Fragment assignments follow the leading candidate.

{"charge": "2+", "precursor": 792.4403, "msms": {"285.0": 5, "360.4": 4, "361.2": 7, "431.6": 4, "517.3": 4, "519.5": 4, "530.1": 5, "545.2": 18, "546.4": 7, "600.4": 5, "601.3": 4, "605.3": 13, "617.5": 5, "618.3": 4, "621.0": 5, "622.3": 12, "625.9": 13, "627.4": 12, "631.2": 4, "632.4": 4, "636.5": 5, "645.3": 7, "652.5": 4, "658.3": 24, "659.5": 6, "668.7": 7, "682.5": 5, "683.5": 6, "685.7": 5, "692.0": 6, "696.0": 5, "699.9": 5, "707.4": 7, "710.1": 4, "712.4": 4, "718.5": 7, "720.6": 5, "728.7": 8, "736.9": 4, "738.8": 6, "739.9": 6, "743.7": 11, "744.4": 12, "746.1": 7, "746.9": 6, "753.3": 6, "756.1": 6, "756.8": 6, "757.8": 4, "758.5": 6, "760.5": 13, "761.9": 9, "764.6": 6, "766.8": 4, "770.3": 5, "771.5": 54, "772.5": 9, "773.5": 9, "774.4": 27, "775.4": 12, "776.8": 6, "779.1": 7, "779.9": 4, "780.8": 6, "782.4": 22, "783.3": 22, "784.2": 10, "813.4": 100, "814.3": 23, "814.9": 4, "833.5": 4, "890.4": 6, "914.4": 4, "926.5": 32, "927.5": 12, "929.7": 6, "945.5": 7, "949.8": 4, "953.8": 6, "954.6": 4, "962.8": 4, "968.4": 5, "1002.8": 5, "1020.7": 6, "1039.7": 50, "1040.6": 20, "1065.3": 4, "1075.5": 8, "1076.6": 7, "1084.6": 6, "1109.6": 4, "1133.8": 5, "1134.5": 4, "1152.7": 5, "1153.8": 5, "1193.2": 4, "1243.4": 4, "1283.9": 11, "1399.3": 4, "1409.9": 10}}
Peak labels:
645.3	y(5)
813.4	y(7) +PA
926.5	y(8) +L
1039.7	y(9) +I
1152.7	y(10) +I
1283.9	y(11) +M
728.7	y(13)^2 +GD
545.2	b(5)
658.3	b(6) +I
771.5	b(7) +L
1109.6	b(11)
1409.9	b(13) +YH
627.4	y(5)-H2O
517.3	a(5)
783.3	precursor-H2O^2
546.4	b(5) iso1
659.5	b(6) iso1
772.5	b(7) iso1
814.3	y(7) iso1
927.5	y(8) iso1
1040.6	y(9) iso1
Best hit: KGDMIILPAGIYHR
Confidence: 0.99
Theoretical neutral mass: 1582.8654 Da; Precursor mass error: +0.4 ppm; Share of listed intensity explained: 46%; From protein: Acireductone dioxygenase (KP509_16G065600, A0A8T2T361); Protein positions: 140-153; Measured neutral mass: 1582.866 Da

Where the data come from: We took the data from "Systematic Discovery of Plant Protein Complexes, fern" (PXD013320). The specimen is from Ceratopteris richardii. Experimental condition: run type: fraction series; material: frond extract; extract: native extract, size exclusion chromatography. Protease for the digest: trypsin. Instrument for these spectra: Orbitrap Fusion. Fragment tolerance: 0.5 m/z.